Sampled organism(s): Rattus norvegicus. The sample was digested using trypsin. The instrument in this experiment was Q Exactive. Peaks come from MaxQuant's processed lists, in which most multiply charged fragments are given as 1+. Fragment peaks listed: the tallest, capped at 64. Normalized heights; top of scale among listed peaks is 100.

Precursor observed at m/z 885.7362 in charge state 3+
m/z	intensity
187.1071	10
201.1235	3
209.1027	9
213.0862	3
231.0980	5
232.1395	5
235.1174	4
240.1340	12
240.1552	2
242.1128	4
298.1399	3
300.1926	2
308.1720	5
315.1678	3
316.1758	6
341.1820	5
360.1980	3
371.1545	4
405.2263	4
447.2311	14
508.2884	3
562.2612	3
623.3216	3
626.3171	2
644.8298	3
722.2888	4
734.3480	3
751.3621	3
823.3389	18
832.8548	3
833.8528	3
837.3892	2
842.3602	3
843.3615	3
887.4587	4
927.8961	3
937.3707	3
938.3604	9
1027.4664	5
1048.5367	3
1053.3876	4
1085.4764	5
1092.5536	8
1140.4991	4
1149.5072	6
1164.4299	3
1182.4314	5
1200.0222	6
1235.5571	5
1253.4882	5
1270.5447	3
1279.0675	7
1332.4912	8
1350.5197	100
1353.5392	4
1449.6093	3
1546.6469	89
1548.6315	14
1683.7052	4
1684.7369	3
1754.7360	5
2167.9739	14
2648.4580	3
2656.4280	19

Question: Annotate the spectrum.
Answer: 232.1395 (y(2)), 360.1980 (y(3)), 447.2311 (y(4)), 562.2612 (y(5)), 722.2888 (y(6)), 823.3389 (y(7)), 938.3604 (y(8)), 1053.3876 (y(9)), 1182.4314 (y(10)), 1253.4882 (y(11)), 1350.5197 (y(12)), 1449.6093 (y(13)), 1546.6469 (y(14)), 1683.7052 (y(15)), 842.3602 (y(15)²⁺), 1754.7360 (y(16)), 1027.4664 (y(19)²⁺), 2167.9739 (y(20)), 187.1071 (b(2)), 1164.4299 (y(10)-H2O), 1332.4912 (y(12)-H2O), 833.8528 (y(15)-NH3²⁺), 1140.4991 (y(21)-NH3²⁺), 240.1340 (b(3)-H2O), 341.1820 (b(4)-H2O), 644.8298 (b(13)-NH3²⁺), 201.1235 (SL internal), 209.1027 (AH internal), 213.0862 (TE-H2O internal), 231.0980 (TE internal), 235.1174 (HP internal), 298.1399 (PAE internal), 300.1926 (SLV internal), 308.1720 (VAH internal), 315.1678 (NSL internal), 405.2263 (VAHP internal)

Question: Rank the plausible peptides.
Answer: VSATENSLVAHPVPAEDDTC(cam)N(deam)SQGR
ID confidence: 99%
Could also be: none